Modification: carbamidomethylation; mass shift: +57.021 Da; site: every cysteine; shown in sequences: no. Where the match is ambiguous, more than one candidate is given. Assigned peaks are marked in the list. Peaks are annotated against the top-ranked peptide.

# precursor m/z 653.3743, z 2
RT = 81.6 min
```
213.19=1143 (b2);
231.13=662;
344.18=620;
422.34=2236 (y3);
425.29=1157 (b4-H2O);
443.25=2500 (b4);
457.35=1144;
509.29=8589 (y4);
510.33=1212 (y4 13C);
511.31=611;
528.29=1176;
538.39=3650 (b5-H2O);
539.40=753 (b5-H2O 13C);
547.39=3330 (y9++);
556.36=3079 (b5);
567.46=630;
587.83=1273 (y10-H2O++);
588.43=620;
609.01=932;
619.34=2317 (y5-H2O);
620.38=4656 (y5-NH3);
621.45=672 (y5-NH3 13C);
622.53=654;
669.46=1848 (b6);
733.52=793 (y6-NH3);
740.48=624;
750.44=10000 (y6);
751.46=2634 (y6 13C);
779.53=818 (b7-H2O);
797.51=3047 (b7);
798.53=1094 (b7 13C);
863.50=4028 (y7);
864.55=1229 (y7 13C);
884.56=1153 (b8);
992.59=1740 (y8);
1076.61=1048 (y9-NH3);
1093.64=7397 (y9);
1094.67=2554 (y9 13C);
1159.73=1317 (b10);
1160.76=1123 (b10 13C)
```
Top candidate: IVTEILQSFQK (confidence 0.99)
Mods: none
Formula: C60H100N14O18
Calculated mass: 1304.7340 Da
Precursor error: +0.0 ppm

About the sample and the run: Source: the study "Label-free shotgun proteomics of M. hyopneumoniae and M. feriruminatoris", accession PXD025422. Species in the dataset: Mesomycoplasma hyopneumoniae 232 and Mycoplasma feriruminatoris. Sample conditions: strain: 232; material: cells; medium: Hayflick medium without glucose with 0.5% sodium pyruvate; time: 48 h growth. Digestion was done with trypsin. The instrument in this experiment was LTQ Orbitrap Velos; ions were fragmented by CID. Low-resolution MS/MS; allow 0.5 m/z on fragment masses.